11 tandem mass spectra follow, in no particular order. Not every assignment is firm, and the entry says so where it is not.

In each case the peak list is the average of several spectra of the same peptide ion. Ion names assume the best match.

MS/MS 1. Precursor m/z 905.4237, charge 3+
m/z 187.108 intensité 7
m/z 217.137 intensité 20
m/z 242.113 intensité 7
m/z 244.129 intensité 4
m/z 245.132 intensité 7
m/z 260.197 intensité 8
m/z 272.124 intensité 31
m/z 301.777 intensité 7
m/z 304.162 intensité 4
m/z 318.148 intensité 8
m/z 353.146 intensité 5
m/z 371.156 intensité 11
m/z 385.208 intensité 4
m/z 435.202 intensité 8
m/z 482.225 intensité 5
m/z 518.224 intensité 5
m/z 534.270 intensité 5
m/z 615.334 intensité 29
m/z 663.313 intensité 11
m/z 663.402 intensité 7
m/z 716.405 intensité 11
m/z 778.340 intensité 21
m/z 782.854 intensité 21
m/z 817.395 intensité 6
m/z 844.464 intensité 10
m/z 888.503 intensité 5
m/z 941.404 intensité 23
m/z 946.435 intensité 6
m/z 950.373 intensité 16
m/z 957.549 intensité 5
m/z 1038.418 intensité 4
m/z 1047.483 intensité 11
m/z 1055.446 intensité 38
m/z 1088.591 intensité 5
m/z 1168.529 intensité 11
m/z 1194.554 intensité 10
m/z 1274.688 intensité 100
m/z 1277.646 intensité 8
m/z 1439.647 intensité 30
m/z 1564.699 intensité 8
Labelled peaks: 272.124 int GDV | 304.162 y2 | 385.208 int GDVL | 435.202 y3 | 534.270 y4 | 663.313 y5 | 778.340 y6 | 941.404 y7 | 1038.418 y8-NH3 | 1055.446 y8 | 1168.529 y9 | 1439.647 y12
Putative IDs:
- MQVGPKS[Phospho]EPIKGDVLNYDEVMER [high]

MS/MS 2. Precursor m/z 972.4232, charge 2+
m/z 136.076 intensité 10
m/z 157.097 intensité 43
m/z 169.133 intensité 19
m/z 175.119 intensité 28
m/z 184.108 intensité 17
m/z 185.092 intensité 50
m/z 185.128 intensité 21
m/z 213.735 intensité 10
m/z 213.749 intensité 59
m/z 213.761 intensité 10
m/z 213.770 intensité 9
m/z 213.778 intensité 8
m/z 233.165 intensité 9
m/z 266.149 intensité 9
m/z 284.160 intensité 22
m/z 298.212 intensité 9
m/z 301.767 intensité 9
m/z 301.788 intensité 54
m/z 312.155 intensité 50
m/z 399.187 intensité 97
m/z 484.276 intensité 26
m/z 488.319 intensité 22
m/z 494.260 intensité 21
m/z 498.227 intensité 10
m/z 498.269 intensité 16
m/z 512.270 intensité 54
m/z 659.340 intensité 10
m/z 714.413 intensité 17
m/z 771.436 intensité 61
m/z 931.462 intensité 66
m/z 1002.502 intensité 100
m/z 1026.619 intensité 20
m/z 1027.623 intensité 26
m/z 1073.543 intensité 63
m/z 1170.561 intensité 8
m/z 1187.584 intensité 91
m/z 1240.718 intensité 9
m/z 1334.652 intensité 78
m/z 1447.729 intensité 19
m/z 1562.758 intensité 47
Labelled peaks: 175.119 y1 | 266.149 b3-H3PO4 | 312.155 int PVD | 488.319 y4 | 714.413 y6 | 771.436 y7 | 931.462 y8 | 1002.502 y9 | 1073.543 y10 | 1170.561 y11-NH3 | 1187.584 y11 | 1334.652 y12
Putative IDs:
- S[Phospho]PVDMFNAAC[Carbamidomethyl]GPESLIR [very high]

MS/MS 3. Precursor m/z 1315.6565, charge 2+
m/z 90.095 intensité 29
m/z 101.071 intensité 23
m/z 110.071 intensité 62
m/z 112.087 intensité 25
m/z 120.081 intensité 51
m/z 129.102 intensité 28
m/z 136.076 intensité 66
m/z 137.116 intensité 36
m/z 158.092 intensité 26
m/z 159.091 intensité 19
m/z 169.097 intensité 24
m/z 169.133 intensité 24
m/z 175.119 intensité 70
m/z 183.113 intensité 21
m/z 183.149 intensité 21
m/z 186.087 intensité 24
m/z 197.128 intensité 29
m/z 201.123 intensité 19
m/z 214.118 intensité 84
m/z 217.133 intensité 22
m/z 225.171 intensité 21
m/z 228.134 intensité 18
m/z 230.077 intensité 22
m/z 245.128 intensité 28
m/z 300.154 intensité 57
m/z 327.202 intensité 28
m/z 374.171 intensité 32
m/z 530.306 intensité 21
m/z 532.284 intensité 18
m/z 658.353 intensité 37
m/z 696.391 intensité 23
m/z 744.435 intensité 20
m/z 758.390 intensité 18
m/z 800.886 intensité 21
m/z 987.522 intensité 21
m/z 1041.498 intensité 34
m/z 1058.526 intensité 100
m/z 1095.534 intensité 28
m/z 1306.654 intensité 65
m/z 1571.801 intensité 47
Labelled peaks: 101.071 Imm-Q | 112.087 Imm-R-NH3 | 158.092 y1-NH3 | 159.091 Imm-W | 175.119 y1 | 245.128 y2-NH3 | 532.284 y5 | 658.353 b6 | 744.435 y7 | 987.522 y9 | 1041.498 b9-NH3 | 1058.526 b9 | 1306.654 precursor-H2O^2
Putative IDs:
- RLASTEWVDIVN[Deamidated]EENEVIAQASR [moderate]
- RLASTEWVDIVNEEN[Deamidated]EVIAQASR [very low]
The peaks do not settle the modification site.

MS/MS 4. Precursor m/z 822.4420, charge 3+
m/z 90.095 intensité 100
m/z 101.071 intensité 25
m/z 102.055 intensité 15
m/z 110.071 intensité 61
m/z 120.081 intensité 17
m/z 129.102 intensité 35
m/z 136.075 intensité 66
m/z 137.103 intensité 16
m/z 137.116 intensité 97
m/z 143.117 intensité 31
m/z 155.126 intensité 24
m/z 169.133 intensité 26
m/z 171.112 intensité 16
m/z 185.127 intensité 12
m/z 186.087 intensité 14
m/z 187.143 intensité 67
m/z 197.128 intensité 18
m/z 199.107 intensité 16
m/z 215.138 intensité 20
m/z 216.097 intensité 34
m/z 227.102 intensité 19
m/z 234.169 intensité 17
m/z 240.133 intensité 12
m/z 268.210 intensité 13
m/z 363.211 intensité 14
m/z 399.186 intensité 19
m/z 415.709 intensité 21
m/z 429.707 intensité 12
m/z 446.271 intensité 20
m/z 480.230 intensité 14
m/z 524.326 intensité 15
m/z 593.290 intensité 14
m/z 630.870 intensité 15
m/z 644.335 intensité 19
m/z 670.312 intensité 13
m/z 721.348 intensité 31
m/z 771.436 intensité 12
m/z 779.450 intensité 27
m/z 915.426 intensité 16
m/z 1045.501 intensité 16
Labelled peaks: 101.071 Imm-Q | 102.055 Imm-E | 110.071 Imm-H | 137.116 y1-H2O | 155.126 y1 | 268.210 y2 | 399.186 int PVSD | 429.707 b7^2 | 446.271 y9-NH3^2 | 480.230 b8^2 | 524.326 y5 | 593.290 b5 | 670.312 b12-H2O^2 | 721.348 b6
Putative IDs:
- APR[Label:13C(6)15N(4)]EEQHTPVSDISALTVGQALK[Label:13C(6)15N(2)] [high]

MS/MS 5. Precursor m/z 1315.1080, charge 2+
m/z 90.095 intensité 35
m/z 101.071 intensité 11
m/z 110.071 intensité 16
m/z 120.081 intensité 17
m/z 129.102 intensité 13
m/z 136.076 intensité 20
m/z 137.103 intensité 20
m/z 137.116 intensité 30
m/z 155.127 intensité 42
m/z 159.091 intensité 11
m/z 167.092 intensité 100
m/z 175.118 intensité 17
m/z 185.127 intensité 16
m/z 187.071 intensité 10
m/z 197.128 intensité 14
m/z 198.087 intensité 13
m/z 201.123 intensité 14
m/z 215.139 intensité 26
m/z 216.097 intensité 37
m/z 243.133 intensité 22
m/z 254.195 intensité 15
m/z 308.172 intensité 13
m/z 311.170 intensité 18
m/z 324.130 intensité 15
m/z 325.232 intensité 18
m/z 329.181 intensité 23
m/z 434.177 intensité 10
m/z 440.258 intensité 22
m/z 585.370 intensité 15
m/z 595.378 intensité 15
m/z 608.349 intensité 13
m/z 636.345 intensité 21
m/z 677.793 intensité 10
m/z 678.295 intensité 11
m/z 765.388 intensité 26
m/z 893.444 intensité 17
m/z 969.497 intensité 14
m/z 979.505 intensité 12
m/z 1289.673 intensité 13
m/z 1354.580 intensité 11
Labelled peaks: 101.071 Imm-Q | 110.071 Imm-H | 159.091 Imm-W | 678.295 b10^2
Putative IDs:
- [Carboxymethyl]-NTLLHEQWC[Carbamidomethyl]DLLEENSVDAVK[Carboxymethyl] [low]

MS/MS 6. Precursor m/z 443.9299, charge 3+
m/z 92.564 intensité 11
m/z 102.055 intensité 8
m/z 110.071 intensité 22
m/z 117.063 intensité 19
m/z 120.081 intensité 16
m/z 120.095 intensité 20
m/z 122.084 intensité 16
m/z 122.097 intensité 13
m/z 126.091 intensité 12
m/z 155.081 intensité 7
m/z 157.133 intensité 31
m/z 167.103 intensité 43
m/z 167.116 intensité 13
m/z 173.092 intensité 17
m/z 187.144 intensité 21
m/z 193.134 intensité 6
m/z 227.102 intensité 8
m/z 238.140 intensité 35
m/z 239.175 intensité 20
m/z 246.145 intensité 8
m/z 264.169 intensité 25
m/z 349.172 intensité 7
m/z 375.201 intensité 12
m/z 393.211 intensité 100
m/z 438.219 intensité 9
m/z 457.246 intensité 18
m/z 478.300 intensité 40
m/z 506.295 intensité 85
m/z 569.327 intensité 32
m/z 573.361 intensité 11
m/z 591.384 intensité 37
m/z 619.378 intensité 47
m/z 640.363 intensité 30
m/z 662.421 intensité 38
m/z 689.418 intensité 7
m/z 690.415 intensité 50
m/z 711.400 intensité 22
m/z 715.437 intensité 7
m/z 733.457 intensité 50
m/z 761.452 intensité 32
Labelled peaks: 102.055 Imm-E | 167.116 y1-H2O | 227.102 int PE | 264.169 b2 | 375.201 b3-H2O | 393.211 b3 | 478.300 a4 | 506.295 b4 | 569.327 y5 | 591.384 a5 | 619.378 b5 | 640.363 y6 | 662.421 a6 | 690.415 b6 | 711.400 y7 | 733.457 a7 | 761.452 b7
Putative IDs:
- R[Label:13C(6)15N(4)]PEIIAAIAEAR[Label:13C(6)15N(4)] [very high]

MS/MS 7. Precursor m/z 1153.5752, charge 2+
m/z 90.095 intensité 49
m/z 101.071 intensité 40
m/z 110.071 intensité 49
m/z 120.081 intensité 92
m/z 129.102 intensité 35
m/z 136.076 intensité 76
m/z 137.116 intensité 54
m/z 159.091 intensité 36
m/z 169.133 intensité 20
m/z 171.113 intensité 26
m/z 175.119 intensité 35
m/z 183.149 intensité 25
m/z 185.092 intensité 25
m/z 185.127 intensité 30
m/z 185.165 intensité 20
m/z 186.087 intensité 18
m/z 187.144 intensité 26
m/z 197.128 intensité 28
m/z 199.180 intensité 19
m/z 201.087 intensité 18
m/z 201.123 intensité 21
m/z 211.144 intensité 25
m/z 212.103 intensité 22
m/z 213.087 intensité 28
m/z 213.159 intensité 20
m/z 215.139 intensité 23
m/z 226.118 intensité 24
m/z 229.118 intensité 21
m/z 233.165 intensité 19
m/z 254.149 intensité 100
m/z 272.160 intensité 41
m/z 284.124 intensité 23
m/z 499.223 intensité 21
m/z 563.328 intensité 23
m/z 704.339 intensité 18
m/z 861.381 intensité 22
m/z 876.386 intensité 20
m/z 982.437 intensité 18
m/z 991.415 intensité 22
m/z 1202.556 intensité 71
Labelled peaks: 101.071 Imm-Q | 120.081 Imm-F | 136.076 Imm-Y | 137.116 y1-H2O | 254.149 b3-H2O | 272.160 b3 | 499.223 y5 | 704.339 int PPFSFQ | 861.381 y8 | 991.415 y9-NH3 | 1202.556 y11
Putative IDs:
- GTLLVGLEGTYPPFSFQGDDGK[Label:13C(6)15N(2)] [low]

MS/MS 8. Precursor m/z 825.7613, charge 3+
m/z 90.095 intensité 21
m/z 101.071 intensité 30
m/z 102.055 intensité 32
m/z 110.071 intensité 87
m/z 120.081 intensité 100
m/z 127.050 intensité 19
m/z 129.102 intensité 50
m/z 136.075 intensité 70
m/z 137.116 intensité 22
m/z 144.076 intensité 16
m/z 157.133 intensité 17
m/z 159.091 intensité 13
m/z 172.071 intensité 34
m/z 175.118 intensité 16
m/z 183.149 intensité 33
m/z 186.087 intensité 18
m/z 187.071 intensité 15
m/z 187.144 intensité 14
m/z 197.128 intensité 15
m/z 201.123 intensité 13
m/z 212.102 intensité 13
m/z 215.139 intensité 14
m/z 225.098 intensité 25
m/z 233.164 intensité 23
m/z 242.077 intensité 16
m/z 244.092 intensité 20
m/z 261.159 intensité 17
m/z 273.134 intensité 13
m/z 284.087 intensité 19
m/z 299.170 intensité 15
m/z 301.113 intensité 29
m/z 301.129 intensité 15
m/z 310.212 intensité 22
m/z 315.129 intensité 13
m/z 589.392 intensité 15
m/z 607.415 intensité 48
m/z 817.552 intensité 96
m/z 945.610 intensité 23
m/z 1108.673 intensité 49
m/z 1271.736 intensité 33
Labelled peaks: 101.071 Imm-Q | 102.055 Imm-E | 110.071 Imm-H | 120.081 Imm-F | 136.075 Imm-Y | 144.076 a2 | 172.071 b2 | 186.087 int NA | 187.071 int GE | 225.098 int SH | 244.092 int EN | 273.134 int HY-CO | 284.087 b3-NH3 | 299.170 int NAL | 301.113 b3 | 301.129 int HY | 310.212 int PLV | 315.129 int ENA | 607.415 y5 | 817.552 y7 | 945.610 y8 | 1108.673 y9 | 1271.736 y10
Putative IDs:
- NGENALAFYSHYYQPLPLVLR[Label:13C(6)15N(4)] [high]

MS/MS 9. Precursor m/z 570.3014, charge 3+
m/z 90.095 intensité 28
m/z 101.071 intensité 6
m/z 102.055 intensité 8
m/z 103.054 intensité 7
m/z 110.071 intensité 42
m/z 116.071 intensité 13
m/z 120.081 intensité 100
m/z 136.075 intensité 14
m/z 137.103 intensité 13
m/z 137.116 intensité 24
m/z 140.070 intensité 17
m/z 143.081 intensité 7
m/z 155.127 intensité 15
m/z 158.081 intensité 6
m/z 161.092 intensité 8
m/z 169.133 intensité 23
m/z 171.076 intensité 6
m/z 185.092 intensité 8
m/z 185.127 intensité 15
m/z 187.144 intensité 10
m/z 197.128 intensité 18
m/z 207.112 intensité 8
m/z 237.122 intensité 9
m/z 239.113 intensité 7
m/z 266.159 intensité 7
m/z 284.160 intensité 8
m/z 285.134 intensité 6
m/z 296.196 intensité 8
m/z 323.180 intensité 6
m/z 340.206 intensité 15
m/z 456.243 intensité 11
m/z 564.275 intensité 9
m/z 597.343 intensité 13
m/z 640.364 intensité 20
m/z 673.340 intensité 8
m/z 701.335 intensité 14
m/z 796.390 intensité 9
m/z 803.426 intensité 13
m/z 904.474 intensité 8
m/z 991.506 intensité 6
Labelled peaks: 101.071 Imm-Q | 102.055 a1 | 110.071 Imm-H | 120.081 Imm-F | 137.116 y1-H2O | 155.127 y1 | 266.159 y2-NH3 | 323.180 y3-NH3 | 340.206 y3 | 564.275 b5-H2O | 597.343 y6 | 701.335 b6-H2O
Putative IDs:
- ETITHHFFVSGIGQK[Label:13C(6)15N(2)] [low]

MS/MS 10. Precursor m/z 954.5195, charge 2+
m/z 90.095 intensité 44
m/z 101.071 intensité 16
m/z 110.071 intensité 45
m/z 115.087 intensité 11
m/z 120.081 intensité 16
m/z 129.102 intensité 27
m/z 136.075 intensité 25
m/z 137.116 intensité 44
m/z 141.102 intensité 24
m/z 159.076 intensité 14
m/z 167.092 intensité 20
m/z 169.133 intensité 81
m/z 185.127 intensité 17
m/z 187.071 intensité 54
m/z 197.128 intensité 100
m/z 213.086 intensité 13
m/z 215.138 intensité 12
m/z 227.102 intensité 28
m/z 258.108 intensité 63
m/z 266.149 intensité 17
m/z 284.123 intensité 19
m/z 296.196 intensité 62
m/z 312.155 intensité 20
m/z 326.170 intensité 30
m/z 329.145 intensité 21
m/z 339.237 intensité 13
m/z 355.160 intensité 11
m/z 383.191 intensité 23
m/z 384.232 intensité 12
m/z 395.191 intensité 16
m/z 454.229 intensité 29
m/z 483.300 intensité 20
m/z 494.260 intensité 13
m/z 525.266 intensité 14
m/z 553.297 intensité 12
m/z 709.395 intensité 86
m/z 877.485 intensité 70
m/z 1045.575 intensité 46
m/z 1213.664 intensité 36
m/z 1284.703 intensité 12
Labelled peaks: 101.071 Imm-Q | 137.116 y1-H2O | 159.076 a2 | 187.071 b2 | 258.108 b3 | 266.149 int PAP | 296.196 int PVV | 326.170 int PEV | 329.145 b4 | 384.232 y3 | 395.191 int PAPE | 454.229 int PEVQ | 483.300 y4 | 494.260 int PAPEV | 525.266 b6 | 709.395 y6 | 877.485 y8 | 1045.575 y10 | 1213.664 y12 | 1284.703 y13
Putative IDs:
- GEAAPVVAPAPAPAPEVQTK[Label:13C(6)15N(2)] [very high]

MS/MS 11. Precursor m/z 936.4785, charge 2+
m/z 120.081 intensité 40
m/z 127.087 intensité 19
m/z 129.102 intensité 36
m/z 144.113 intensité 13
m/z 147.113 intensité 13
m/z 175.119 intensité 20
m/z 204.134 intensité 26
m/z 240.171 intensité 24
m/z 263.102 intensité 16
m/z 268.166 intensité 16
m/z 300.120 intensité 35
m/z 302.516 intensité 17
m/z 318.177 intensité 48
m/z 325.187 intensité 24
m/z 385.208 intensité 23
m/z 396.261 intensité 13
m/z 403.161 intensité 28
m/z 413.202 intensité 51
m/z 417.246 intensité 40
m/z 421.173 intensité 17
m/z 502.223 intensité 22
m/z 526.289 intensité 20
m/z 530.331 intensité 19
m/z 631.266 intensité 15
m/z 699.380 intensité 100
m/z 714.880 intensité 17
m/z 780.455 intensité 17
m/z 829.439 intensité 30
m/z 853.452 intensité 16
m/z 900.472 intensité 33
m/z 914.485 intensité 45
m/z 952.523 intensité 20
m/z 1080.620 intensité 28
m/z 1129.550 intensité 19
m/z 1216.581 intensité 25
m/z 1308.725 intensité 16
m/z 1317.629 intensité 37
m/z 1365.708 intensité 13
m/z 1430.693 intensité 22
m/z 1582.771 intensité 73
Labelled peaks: 120.081 Imm-F | 129.102 y1-H2O | 147.113 y1 | 204.134 y2 | 263.102 b2 | 318.177 y3 | 403.161 b4-H2O | 417.246 y4 | 421.173 b4 | 502.223 b5-H2O | 530.331 y5 | 952.523 y9 | 1080.620 y10
Putative IDs:
- FDGTVE[Carboxy]VKDGHLIVNGK [very high]

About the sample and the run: Sampled organism(s): Escherichia coli. Method used for fragmentation: HCD.